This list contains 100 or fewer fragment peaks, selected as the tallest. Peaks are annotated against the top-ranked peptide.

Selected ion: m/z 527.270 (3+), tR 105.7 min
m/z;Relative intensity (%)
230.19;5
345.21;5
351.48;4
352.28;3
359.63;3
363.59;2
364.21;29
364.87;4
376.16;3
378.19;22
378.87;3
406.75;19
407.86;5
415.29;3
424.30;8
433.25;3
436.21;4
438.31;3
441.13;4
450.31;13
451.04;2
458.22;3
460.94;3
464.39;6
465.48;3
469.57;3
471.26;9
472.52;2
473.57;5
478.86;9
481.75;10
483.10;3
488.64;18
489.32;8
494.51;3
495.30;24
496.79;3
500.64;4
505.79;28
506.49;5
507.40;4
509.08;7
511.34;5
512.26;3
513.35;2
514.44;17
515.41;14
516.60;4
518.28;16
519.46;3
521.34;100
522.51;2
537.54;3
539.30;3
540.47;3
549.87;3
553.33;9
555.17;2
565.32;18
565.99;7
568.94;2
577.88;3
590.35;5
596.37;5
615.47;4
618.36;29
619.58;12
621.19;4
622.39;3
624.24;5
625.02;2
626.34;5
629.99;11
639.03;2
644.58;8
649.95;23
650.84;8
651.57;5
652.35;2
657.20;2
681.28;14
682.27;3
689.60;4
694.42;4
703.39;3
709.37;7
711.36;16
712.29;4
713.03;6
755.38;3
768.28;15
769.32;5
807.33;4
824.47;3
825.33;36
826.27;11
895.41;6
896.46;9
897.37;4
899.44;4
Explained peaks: 553.33 -> y4 | 624.24 -> y5 | 681.28 -> y6 | 768.28 -> y7 | 825.33 -> y8 | 481.75 -> y9++ | 471.26 -> b2 | 618.36 -> b3 | 755.38 -> b4 | 378.19 -> b4++ | 406.75 -> b5++ | 899.44 -> b6 | 450.31 -> b6++ | 478.86 -> b7++ | 514.44 -> b8++ | 629.99 -> b10++ | 590.35 -> a3 | 521.34 -> precursor-H2O+++ | 682.27 -> y6 13C | 769.32 -> y7 13C | 826.27 -> y8 13C
Leading candidate: [TMT6plex]-IQFHGSGAAC[Carbamidomethyl]FR
Confidence: 99%
Formula: C67[13C]4H107N20[15N]O18S
Calculated mass: 1578.7928 Da
Matched intensity: 42%
Cleavages seen: 8 of 11
Precursor neutral mass: 1578.788 Da

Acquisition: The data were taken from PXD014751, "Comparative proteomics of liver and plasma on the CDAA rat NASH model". The sample was taken from Rattus norvegicus. Recorded for this sample: strain: Han Wistar (RjHan:WI); time: 12 weeks on diet; diet: CDAA and CSAA animals mixed in one TMT plex. Proteins were cut into peptides with trypsin. Instrument: Orbitrap Fusion Lumos (fragmentation by CID). Expect fragment mass errors of up to 0.5 m/z.